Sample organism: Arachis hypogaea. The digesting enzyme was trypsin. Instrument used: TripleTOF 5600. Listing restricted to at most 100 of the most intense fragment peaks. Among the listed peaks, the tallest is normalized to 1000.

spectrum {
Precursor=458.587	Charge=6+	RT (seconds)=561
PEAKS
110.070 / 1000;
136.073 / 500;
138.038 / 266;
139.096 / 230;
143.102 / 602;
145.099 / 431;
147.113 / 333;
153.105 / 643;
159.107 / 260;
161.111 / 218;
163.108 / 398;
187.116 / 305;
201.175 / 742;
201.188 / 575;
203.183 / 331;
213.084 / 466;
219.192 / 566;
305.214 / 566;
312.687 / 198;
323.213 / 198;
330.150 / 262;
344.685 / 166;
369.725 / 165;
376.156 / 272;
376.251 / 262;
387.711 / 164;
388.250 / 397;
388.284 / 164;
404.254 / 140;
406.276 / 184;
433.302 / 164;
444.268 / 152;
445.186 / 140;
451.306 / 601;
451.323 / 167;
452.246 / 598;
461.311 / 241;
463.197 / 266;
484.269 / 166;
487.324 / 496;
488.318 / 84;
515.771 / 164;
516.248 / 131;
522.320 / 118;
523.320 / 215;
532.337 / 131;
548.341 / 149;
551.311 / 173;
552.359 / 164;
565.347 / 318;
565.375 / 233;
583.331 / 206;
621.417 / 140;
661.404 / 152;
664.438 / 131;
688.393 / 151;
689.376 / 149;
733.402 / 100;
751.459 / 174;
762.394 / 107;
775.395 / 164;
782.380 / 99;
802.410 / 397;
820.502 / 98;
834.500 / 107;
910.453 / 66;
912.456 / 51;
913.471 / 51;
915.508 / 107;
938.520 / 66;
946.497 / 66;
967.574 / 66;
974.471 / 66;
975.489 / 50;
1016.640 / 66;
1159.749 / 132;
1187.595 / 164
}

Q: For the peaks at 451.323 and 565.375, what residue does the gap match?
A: Delta = 114.052; match: asparagine (N) (residue mass 114.043).

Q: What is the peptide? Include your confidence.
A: (+304.21)-M(+15.99)VHNIDASK(+304.21)PDYSVNK(+304.21) - almost certain

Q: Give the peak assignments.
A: [(451.323, "y1"), (565.375, "y2"), (664.438, "y3"), (751.459, "y4"), (376.251, "y4++"), (452.246, "b1"), (551.311, "b2"), (688.393, "b3"), (344.685, "b3++"), (802.410, "b4"), (915.508, "b5"), (515.771, "b6++"), (548.341, "y2-NH3"), (487.324, "b2-CH4SO"), (523.320, "a2"), (376.156, "int(PDY)"), (110.070, "imm H"), (136.073, "imm Y"), (305.214, "cleaved tag")]

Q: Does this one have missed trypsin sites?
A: Missed cleavages: none.